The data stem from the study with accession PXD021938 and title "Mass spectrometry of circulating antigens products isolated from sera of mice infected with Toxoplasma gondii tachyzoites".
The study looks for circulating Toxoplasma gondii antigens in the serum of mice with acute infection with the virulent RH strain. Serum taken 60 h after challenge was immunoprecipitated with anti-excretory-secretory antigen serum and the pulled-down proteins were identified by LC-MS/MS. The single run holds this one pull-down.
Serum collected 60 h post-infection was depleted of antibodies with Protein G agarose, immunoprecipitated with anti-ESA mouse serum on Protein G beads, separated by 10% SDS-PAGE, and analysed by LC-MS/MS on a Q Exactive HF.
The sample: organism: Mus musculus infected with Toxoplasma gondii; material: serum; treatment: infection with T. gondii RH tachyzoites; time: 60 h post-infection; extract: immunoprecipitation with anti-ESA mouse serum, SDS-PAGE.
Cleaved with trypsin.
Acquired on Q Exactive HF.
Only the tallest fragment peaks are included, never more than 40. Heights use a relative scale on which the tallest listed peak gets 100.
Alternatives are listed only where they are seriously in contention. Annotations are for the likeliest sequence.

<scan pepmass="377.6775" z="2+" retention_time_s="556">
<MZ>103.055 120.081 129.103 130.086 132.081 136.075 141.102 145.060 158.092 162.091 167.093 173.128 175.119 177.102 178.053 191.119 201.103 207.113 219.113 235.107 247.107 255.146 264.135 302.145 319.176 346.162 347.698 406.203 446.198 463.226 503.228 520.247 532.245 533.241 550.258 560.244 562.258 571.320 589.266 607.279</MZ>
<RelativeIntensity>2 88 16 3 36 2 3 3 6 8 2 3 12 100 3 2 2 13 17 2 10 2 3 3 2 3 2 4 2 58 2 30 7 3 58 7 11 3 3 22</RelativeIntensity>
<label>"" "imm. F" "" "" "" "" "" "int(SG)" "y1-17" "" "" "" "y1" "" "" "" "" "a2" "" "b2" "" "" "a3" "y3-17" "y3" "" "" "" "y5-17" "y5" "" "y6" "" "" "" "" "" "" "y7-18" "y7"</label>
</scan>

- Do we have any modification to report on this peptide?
  No, none.

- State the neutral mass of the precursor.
  It comes to 753.340 Da, via (m/z − 1.00728) × 2.

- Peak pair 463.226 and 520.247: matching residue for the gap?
  They sit 57.021 apart, and that matches glycine (G) (residue mass 57.021).

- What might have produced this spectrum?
  FSGSGSGR
Estimated confidence: 98%
Lower-ranked matches: -

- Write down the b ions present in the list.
  b2.